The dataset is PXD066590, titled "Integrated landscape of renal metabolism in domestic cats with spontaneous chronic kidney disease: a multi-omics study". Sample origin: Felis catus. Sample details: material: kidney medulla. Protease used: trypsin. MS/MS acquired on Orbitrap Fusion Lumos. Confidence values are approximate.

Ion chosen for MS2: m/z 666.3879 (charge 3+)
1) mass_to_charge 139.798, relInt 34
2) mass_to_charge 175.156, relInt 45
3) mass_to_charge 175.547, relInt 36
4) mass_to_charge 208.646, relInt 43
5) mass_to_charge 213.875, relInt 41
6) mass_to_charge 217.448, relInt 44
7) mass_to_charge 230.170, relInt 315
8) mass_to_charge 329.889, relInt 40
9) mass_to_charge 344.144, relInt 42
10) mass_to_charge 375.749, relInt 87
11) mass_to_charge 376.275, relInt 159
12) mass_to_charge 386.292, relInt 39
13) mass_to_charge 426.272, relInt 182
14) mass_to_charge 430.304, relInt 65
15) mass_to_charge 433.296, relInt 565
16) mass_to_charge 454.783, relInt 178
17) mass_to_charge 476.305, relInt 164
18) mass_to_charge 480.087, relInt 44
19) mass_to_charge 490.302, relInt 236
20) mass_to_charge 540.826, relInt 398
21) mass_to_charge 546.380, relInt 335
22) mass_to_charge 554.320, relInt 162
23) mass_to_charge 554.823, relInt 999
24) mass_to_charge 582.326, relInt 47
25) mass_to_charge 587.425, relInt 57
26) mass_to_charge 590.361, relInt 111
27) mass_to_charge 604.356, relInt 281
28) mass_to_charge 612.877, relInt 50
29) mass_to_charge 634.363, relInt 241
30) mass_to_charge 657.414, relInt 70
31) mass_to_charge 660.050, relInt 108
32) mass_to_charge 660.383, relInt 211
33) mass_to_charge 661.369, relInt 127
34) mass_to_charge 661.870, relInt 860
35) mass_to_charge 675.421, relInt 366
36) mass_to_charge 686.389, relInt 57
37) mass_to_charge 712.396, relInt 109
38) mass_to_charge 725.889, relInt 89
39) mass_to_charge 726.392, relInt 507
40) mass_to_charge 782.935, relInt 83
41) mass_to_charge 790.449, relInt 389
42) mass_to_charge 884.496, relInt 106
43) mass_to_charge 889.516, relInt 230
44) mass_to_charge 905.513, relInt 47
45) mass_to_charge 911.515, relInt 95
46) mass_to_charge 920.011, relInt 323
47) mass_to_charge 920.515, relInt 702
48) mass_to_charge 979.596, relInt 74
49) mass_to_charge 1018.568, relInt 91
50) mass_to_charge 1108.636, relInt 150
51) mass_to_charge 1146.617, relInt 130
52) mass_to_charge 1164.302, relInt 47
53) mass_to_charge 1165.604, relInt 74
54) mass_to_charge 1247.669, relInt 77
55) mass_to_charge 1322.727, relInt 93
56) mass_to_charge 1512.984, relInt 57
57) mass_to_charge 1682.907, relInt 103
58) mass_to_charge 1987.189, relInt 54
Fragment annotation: 376.275 (y1+ +K[TMT6plex]) | 433.296 (y2+ +G) | 546.380 (y3+ +L) | 675.421 (y4+ +E) | 790.449 (y5+ +D) | 889.516 (y6+ +V) | 1018.568 (y7+ +E) | 1146.617 (y9+ +GA) | 1247.669 (y10+ +T) | 587.425 (b1+ +[TMT6plex]-K[TMT6plex]) | 375.749 (b2++ +Y) | 426.272 (b3++ +T) | 454.783 (b4++ +G) | 979.596 (b5+ +A) | 490.302 (b5++) | 1108.636 (b6+ +E) | 554.823 (b6++) | 604.356 (b7++ +V) | 1322.727 (b8+ +D) | 661.870 (b8++) | 726.392 (b9++ +E) | 782.935 (b10++ +L) | 657.414 (y4-H2O+) | 660.383 (precursor-H2O+++) | 344.144 (int. EVD) | 230.170 (cleaved tag)
Sequence: [TMT6plex]-K[TMT6plex]YTGAEVDELGK[TMT6plex]
Confidence in the match: 0.99
Precursor mass error: -1.5 ppm | Intensity explained: 65% | Bonds covered: 11 of 11 | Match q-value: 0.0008 | From protein: Phosphatidylethanolamine-binding protein 1 (PEBP1, A0ABI7Z938) | Position in protein: 71-82 | Neutral mass: 1996.142 Da | Order not fixed by the main ion series: none